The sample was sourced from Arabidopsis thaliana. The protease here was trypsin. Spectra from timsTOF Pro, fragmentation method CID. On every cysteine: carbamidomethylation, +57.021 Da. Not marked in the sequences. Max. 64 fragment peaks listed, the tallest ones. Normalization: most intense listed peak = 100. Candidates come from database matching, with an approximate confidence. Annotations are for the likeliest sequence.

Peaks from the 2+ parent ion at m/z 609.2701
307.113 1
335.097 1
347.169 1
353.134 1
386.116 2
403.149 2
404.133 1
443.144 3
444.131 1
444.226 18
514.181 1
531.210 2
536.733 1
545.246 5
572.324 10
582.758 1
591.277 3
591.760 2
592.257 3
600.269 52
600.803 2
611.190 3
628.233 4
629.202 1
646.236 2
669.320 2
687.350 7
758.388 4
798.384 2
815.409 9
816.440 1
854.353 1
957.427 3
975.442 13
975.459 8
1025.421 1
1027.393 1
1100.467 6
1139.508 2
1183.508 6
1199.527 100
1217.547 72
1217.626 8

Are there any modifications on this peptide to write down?
No, none to report.

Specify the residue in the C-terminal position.
That is arginine (R).

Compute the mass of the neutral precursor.
In daltons, 1216.526, from (m/z − 1.00728) × 2.

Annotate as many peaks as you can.
- 347.17: y3+ +GDR
- 444.23: y4+ +P
- 572.32: y5+ +K
- 687.35: y6+ +D
- 758.39: y7+ +A
- 815.41: y8+ +G
- 975.44: y9+ +C
- 545.25: y10++ +N
- 403.15: b3+ +QNC
- 531.21: b5+ +GA
- 646.24: b6+ +D
- 798.38: y8-NH3+
- 957.43: y9-H2O+
- 536.73: y10-NH3++
- 386.12: b3-NH3+
- 443.14: b4-NH3+
- 514.18: b5-NH3+
- 629.20: b6-NH3+
- 854.35: b8-NH3+
- 1025.42: b10-H2O+
- 600.27: precursor-H2O++
- 1217.55: precursor+

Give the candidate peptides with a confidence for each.
QNCGADKPGDR (99%)

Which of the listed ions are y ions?
y3, y4, y5, y6, y7, y8, y9 and y10.

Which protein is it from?
RanBP2-type zinc finger protein At1g67325 (At1g67325, Q8GZ43), residues 264 to 274; number of other genes with the same peptide: 3.

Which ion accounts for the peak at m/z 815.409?
That peak, m/z 815.409, is y8+: the last 8 residues (GADKPGDR), charge 1+.